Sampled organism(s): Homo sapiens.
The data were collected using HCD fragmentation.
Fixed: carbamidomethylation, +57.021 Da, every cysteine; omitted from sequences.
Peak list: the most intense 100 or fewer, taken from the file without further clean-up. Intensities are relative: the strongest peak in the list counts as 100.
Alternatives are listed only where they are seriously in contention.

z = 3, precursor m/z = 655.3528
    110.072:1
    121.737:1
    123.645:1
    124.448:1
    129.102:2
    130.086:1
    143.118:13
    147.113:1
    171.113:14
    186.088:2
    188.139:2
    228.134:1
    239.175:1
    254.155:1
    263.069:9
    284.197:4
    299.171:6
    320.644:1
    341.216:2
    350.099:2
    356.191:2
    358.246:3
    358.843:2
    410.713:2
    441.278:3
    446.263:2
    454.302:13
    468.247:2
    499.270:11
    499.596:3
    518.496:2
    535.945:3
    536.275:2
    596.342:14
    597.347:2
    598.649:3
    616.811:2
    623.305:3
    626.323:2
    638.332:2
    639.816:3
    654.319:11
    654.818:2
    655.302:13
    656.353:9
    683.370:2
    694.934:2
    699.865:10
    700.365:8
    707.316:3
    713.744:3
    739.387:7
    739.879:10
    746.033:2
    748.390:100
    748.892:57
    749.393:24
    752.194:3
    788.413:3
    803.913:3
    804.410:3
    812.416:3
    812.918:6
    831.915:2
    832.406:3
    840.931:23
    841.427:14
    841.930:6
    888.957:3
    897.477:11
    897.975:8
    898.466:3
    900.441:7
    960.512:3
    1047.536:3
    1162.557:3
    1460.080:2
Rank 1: GILGQPPNRPNHSPPPSAK
P(correct): 99%
Precursor mass error: -1.1 ppm
Explained intensity: 69%
Cleavages seen: 9 of 18
Protein: Neurexophilin-3 (NXPH3, O95157)
Position in protein: 77-95
Precursor neutral mass: 1963.037 Da
Order not fixed by the main ion series: G1-I2, P7-N11, P14-A18
Labelled peaks: [(110.072, "immonium H"), (129.102, "y1-H2O"), (130.086, "y1-NH3"), (143.118, "a2"), (147.113, "y1"), (171.113, "b2"), (186.088, "GQ internal"), (284.197, "b3"), (299.171, "LGQ internal"), (341.216, "b4"), (410.713, "y8 2+"), (596.342, "y6"), (597.347, "y6 13C"), (598.649, "y17 3+"), (683.370, "y7"), (699.865, "y13 2+"), (700.365, "y13 2+ 13C"), (739.387, "y14-H2O 2+"), (739.879, "y14-NH3 2+"), (748.390, "y14 2+"), (748.892, "y14 2+ 13C"), (749.393, "y14 2+ 13C2"), (803.913, "y15-NH3 2+"), (804.410, "y15-NH3 2+ 13C"), (812.416, "y15 2+"), (840.931, "y16 2+"), (841.427, "y16 2+ 13C"), (841.930, "y16 2+ 13C2"), (888.957, "y17-NH3 2+"), (897.477, "y17 2+"), (897.975, "y17 2+ 13C")]